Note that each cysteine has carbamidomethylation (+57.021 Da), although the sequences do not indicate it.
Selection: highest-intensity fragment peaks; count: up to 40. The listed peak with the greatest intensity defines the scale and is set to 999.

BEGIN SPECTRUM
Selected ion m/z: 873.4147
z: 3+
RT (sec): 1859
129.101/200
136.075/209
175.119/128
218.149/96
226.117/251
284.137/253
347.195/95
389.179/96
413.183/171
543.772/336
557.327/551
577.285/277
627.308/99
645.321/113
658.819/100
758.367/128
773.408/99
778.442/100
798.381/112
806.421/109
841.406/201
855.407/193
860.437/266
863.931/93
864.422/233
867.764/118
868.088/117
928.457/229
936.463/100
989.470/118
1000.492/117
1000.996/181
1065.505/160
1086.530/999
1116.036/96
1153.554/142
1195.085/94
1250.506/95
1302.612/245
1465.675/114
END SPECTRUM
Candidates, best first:
- PWEGKTAASPQYSEPESSEPLEAK: 0.99
Modified residues: none | Monoisotopic mass: 2617.2184 Da | Bonds covered: 13 of 23 | Stretches of unproven order: P1-W2, G4-A8, P10-Q11, S13-E14, S18-E19, P20-L21, A23-K24
What each peak is: 1086.530: y10, 557.327: y5, 543.772: y10²⁺, 577.285: b11²⁺, 860.437: y8, 284.137: b2, 226.117: internal PQ, 1302.612: y12, 928.457: b9, 136.075: imm(Y), 841.406: b8, 129.101: y1-H2O, 413.183: b3, 1153.554: b11, 989.470: y9, 1465.675: y13, 658.819: b12²⁺, 773.408: y7, 389.179: internal PQY, 218.149: y2, 347.195: y3

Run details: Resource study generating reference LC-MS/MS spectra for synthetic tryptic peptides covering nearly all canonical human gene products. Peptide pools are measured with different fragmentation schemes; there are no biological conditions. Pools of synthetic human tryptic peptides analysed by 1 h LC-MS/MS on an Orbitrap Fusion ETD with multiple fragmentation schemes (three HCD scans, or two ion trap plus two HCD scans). Experimental condition: run type: standard. Precursor fragmentation: HCD. Source: synthetic peptides.